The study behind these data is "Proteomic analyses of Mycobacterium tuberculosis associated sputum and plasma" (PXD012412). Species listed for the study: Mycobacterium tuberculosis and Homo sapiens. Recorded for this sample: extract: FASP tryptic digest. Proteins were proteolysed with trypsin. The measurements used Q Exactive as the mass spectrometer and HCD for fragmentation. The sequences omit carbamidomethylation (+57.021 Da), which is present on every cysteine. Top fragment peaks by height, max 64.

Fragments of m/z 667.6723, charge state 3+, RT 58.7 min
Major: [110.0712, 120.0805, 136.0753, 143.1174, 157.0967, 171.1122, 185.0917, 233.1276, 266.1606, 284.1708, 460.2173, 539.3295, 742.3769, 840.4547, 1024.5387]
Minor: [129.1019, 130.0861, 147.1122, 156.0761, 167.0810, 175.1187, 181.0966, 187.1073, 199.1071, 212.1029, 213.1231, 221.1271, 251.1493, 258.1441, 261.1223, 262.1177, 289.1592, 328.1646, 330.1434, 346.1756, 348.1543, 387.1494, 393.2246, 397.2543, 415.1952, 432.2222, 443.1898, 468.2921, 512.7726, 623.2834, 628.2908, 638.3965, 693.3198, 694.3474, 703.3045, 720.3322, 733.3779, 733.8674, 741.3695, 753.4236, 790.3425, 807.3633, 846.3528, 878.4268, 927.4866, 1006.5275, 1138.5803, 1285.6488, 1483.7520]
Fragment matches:
110.0712  immonium H
120.0805  immonium F
129.1019  y1-H2O
130.0861  y1-NH3
136.0753  immonium Y
143.1174  a2
147.1122  y1
157.0967  internal SP-CO
167.0810  internal SP-H2O
171.1122  b2
181.0966  internal PT-H2O
185.0917  internal SP
187.1073  internal VS
199.1071  internal PT
212.1029  internal NP
233.1276  internal PY-CO
251.1493  internal LH
258.1441  b3
261.1223  internal PY
262.1177  internal FN
266.1606  y2-H2O
284.1708  y2
328.1646  internal PTF-H2O
330.1434  internal SPY-H2O
346.1756  internal PTF
348.1543  internal SPY
387.1494  internal PSSD
393.2246  internal AALH
397.2543  y3
460.2173  internal PTFN
468.2921  y4
512.7726  y10²⁺
539.3295  y5
638.3965  y6
720.3322  internal PYPTFN
733.3779  y14-H2O²⁺
733.8674  y14-NH3²⁺
742.3769  y14²⁺
753.4236  y7
840.4547  y8
927.4866  y9
1006.5275  y10-H2O
1024.5387  y10
1138.5803  y11
1285.6488  y12
1483.7520  y14
Peptide: AVSPYPTFNPSSDVAALHK
Conf.: 0.99
Modifications: none
Calculated monoisotopic mass: 2000.0003 Da
Explained intensity: 90%
Backbone bonds with an ion: 15 of 18
Protein: Annexin A1 (ANXA1, P04083)
Protein positions: 35-53
Organism: Homo sapiens
Measured neutral mass: 1999.995 Da
Order taken from the database: A1-V2, P4-Y5, P6-T7